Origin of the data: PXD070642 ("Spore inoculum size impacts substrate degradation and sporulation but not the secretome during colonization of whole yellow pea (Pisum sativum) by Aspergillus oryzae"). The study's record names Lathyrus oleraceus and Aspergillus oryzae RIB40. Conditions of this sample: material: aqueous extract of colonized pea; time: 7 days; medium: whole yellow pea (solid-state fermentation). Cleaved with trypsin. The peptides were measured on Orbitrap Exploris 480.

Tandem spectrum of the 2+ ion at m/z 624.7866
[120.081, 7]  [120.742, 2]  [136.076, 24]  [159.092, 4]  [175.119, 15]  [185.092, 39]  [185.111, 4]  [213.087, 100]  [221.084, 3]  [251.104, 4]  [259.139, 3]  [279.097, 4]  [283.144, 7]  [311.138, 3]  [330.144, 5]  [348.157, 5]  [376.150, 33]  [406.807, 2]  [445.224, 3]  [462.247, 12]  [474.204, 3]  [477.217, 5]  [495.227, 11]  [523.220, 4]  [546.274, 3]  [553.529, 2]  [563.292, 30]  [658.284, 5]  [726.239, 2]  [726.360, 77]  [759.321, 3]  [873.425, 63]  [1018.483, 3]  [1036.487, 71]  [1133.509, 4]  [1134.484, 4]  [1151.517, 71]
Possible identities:
1. PDYFYTWTR, 99%
PTMs: none
Monoisotopic mass: 1247.5611 Da
Precursor mass error: -2.0 ppm
Matched intensity: 95%
Observed mass: 1247.559 Da
Order not fixed by the main ion series: W7-T8
Peak annotations:
[120.081, 7][imm. F]  [120.742, 2][none]  [136.076, 24][imm. Y]  [159.092, 4][imm. W]  [175.119, 15][y1]  [185.092, 39][a2]  [185.111, 4][none]  [213.087, 100][b2]  [221.084, 3][none]  [251.104, 4][DY-CO internal]  [259.139, 3][y2-NH3]  [279.097, 4][DY internal]  [283.144, 7][YF-CO internal]  [311.138, 3][YF internal]  [330.144, 5][none]  [348.157, 5][a3]  [376.150, 33][b3]  [406.807, 2][none]  [445.224, 3][y3-NH3]  [462.247, 12][y3]  [474.204, 3][YFY internal]  [477.217, 5][none]  [495.227, 11][a4]  [523.220, 4][b4]  [546.274, 3][y4-NH3]  [553.529, 2][none]  [563.292, 30][y4]  [658.284, 5][none]  [726.239, 2][none]  [726.360, 77][y5]  [759.321, 3][none]  [873.425, 63][y6]  [1018.483, 3][y7-H2O]  [1036.487, 71][y7]  [1133.509, 4][y8-H2O]  [1134.484, 4][y8-NH3]  [1151.517, 71][y8]